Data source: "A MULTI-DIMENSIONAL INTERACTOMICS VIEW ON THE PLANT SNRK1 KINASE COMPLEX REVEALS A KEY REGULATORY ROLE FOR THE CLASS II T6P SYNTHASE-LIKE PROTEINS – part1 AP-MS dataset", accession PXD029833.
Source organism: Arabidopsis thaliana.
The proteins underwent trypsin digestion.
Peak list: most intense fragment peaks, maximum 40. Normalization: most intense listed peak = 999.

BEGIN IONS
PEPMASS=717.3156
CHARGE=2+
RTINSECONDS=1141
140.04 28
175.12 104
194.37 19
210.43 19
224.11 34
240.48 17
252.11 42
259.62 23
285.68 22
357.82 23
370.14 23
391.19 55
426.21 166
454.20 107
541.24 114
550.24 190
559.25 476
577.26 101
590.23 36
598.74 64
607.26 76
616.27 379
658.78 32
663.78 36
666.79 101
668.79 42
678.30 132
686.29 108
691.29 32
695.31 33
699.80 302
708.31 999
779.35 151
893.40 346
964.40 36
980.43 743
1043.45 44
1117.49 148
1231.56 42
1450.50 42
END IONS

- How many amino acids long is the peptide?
  Residues: 13.

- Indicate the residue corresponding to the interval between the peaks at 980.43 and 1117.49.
  The gap is 137.06, which matches histidine (H), residue mass 137.06.

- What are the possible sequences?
  TTNHSNTTGESER
Assignment confidence: 0.99

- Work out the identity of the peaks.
  175.12: y1+, 224.11: int. NH-CO, 252.11: int. NH, 391.19: y3+, 426.21: a4+, 454.20: b4+, 541.24: b5+, 550.24: y10-H2O++, 559.25: y10++, 577.26: y5+, 607.26: y11-H2O++, 616.27: y11++, 666.79: y12++, 678.30: y6+, 708.31: parent-H2O++, 779.35: y7+, 893.40: y8+, 980.43: y9+, 1043.45: b10+, 1117.49: y10+

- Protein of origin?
  Calcium-binding site protein (At2g41730, O22947), residues 46 to 58 (other genes whose proteins hold it: 1).